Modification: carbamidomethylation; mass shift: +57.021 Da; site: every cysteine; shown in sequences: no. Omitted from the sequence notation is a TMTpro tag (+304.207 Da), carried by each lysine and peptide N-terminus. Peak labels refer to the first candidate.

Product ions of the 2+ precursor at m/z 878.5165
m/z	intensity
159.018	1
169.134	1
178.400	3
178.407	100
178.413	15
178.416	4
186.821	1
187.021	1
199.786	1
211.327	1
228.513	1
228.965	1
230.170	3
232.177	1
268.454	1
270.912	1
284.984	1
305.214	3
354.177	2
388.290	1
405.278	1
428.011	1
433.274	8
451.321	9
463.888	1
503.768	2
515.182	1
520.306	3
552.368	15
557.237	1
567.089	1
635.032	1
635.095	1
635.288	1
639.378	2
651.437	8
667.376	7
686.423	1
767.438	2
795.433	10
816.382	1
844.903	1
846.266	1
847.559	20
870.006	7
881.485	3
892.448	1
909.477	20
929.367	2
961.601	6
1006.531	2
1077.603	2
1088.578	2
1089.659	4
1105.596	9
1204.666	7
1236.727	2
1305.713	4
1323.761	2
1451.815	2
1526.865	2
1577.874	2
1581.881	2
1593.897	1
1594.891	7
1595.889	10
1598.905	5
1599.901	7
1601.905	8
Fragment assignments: {"305.214": "tag ion", "405.278": "a1", "433.274": "b1", "451.321": "y1", "520.306": "b2", "552.368": "y2", "639.378": "a3", "651.437": "y3", "667.376": "b3", "767.438": "a4", "795.433": "b4", "847.559": "y5", "870.006": "parent-NH3²⁺", "881.485": "a5", "892.448": "b5-NH3", "909.477": "b5", "961.601": "y6", "1006.531": "b6", "1077.603": "a7", "1088.578": "b7-NH3", "1089.659": "y7", "1105.596": "b7", "1204.666": "b8", "1236.727": "y8", "1305.713": "b9", "1323.761": "y9"}
Match: QSFQNPVVTK
Chance of being right: 99%
Modified residues: only the fixed ones | Chemical formula: C67[13C]14H132N16[15N]4O22 | Precursor error: +0.5 ppm | Bond coverage: 9 of 9 | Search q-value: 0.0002 | Taxon: Homo sapiens

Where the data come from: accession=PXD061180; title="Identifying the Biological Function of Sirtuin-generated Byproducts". Sample origin: Homo sapiens. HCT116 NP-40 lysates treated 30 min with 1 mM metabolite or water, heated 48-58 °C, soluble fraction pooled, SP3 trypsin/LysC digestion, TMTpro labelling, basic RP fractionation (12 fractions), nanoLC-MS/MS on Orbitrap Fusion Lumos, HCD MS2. Sample details: strain: HCT116; material: cell lysate; extract: soluble fraction after 48-58 °C heat gradient; multiplexed treatments: water control, O-acetyl-ADP-ribose, ADP-ribose, nicotinamide, NAD, AMP (1 mM each). The peptides result from digestion with trypsin. Acquisition: HCD on Orbitrap Fusion Lumos.